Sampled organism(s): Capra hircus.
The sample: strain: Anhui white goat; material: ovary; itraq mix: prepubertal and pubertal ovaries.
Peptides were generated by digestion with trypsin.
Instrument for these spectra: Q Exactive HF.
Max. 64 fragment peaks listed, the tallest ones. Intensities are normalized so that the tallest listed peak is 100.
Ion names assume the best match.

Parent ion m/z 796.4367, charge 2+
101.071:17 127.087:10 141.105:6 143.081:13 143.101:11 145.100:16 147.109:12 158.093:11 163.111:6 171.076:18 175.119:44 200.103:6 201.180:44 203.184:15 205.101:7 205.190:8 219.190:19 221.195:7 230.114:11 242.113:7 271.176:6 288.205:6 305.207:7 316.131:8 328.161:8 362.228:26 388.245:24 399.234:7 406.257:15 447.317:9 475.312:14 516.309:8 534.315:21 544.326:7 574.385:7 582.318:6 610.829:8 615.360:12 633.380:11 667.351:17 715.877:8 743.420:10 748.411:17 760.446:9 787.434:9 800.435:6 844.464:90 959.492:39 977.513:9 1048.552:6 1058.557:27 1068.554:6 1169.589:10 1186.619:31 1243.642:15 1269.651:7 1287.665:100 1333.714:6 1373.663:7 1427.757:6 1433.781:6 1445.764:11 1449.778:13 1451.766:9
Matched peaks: y1 +R = 175.119, y2 +L = 288.205, y4 +QQ = 544.326, y5 +A = 615.360, y6 +Q = 743.420, y7 +T = 844.464, y8 +D = 959.492, y9 +V = 1058.557, y10 +Q = 1186.619, b1 +[iTRAQ8plex]-T = 406.257, b2 +Q = 534.315, b3 +V = 633.380, b4 +D = 748.411, b6 +TQ = 977.513, b7 +A = 1048.552, y1-NH3 = 158.093, y2-NH3 = 271.176, y3-NH3 = 399.234, y10-NH3 = 1169.589, b2-H2O = 516.309, b9-NH3 = 1287.665, precursor-H2O 2+ = 787.434, internal QA = 200.103, internal TQ = 230.114, internal QAQ = 328.161, Q immonium = 101.071
Proposed peptides:
1. [iTRAQ8plex]-TQVDTQAQQLR 0.99
Modified residues: an iTRAQ 8-plex tag on the N-terminus
Monoisotopic mass: 1590.8632 Da
Precursor mass error: -2.8 ppm
Explained intensity: 55%
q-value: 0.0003
Order not shown by the fragments: none